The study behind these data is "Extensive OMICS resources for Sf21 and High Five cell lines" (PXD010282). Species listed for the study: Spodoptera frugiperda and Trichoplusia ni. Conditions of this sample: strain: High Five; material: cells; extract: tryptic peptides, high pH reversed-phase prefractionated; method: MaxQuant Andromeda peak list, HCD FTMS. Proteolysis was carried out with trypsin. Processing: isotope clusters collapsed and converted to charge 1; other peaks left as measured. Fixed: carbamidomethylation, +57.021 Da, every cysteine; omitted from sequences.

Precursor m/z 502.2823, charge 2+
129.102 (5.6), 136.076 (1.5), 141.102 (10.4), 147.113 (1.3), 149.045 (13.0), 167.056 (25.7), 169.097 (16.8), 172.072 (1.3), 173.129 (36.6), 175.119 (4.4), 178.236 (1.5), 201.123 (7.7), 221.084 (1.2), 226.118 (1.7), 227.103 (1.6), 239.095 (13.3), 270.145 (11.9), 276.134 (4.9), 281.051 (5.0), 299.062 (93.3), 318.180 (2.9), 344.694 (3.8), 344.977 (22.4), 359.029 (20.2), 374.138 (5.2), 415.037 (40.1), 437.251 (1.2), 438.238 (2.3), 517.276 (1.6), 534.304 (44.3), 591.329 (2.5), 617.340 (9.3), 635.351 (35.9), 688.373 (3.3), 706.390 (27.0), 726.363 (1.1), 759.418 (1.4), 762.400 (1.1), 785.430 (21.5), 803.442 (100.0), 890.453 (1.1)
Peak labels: 136.076 = immonium Y; 141.102 = int(PA-28); 169.097 = int(PA); 173.129 = a2; 175.119 = y1; 201.123 = b2; 270.145 = int(PAT); 318.180 = y5(2+); 344.694 = y6-18(2+); 437.251 = y3; 517.276 = y4-17; 534.304 = y4; 617.340 = y5-18; 635.351 = y5; 688.373 = y6-18; 706.390 = y6; 785.430 = y7-18; 803.442 = y7
Likeliest peptide: TVPATPVYR
Est. probability: 99%
Chemical formula: C46H74N12O13 | Theoretical neutral mass: 1002.5498 Da | Precursor mass error: +0.2 ppm | Bonds covered: 6 of 8 | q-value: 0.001